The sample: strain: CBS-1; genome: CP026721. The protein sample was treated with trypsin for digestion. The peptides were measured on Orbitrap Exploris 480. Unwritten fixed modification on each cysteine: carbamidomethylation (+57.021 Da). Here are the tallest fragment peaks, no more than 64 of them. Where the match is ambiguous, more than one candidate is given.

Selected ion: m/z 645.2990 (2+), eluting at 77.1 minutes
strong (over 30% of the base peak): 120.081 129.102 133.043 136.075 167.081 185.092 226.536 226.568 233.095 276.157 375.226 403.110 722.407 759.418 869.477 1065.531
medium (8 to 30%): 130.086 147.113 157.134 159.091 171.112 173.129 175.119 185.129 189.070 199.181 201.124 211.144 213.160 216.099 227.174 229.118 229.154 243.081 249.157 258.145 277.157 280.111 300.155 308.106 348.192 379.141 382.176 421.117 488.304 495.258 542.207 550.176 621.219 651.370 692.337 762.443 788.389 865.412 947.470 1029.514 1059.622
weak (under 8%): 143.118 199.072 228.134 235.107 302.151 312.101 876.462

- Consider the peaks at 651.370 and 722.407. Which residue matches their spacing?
  Peak-to-peak difference 71.037; matches alanine (A), residue mass 71.037.

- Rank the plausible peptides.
  EMCFAYLVEK (0.99)

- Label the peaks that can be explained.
  147.113 y1
276.157 y2
375.226 y3
488.304 y4
651.370 y5
722.407 y6
869.477 y7
1029.514 y8
421.117 b3
129.102 y1-H2O
130.086 y1-NH3
258.145 y2-H2O
243.081 b2-H2O
403.110 b3-H2O
550.176 b4-H2O
621.219 b5-H2O
233.095 a2
348.192 AYL internal
379.141 CFA internal
382.176 FAY internal
495.258 FAYL internal
542.207 CFAY internal
120.081 Imm-F
133.043 Imm-C(cam)
136.075 Imm-Y

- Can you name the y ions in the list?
  y1, y2, y3, y4, y5, y6, y7 and y8.